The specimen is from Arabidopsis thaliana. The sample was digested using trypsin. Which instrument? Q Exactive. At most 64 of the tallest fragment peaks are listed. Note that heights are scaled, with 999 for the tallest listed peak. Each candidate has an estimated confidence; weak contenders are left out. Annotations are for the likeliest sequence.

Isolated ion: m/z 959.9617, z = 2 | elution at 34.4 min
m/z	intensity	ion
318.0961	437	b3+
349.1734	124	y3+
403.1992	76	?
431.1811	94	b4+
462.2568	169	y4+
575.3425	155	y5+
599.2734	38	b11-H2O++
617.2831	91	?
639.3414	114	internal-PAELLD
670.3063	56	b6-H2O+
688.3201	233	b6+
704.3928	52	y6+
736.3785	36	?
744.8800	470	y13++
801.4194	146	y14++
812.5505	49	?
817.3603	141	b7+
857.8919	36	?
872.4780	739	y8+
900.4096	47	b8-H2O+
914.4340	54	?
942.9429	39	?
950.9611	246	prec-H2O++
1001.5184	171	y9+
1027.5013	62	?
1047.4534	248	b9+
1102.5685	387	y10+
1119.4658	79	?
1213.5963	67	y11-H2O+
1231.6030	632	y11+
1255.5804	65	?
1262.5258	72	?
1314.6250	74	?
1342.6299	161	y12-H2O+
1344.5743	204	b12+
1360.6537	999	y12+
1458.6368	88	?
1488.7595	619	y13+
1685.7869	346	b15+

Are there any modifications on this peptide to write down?
No, none.

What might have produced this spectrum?
* DSDIKEETEPAELLDSK, 99%